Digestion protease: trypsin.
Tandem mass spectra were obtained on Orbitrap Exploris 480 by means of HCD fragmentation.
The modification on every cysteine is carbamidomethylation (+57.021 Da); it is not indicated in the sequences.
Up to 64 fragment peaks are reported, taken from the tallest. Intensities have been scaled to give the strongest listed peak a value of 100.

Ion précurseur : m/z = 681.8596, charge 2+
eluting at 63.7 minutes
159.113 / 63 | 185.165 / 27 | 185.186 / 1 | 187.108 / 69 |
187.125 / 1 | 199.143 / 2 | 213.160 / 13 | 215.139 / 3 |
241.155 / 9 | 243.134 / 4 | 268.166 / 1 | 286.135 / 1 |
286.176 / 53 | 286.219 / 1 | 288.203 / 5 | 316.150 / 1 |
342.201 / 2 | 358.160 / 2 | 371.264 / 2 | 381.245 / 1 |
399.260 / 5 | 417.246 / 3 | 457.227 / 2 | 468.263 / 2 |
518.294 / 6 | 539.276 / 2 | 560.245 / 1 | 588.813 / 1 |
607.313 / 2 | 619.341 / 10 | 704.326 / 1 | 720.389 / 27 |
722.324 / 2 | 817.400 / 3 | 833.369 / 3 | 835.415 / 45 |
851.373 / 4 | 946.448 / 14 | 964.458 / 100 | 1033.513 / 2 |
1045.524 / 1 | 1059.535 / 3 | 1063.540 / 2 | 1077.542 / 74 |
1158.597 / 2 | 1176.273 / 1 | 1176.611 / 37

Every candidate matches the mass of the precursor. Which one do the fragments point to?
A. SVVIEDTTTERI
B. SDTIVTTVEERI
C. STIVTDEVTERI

Answer: A
Totals of matched b and y ions: 14 for A, 2 for B and 3 for C.

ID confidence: 0.99
Marked peaks: {"y2": 288.203, "y3": 417.246, "y4": 518.294, "y5": 619.341, "y6": 720.389, "y7": 835.415, "y8": 964.458, "y9": 1077.542, "y9++": 539.276, "y10": 1176.611, "y10++": 588.813, "b2": 187.108, "b3": 286.176, "b4": 399.260, "y7-H2O": 817.400, "y8-H2O": 946.448, "y9-H2O": 1059.535, "y10-H2O": 1158.597, "b3-H2O": 268.166, "a2": 159.113, "a4": 371.264, "VI-CO internal": 185.165, "VV internal": 199.143, "VI internal": 213.160, "IE-CO internal": 215.139, "IE internal": 243.134, "VIE internal": 342.201, "IED internal": 358.160, "VIED internal": 457.227}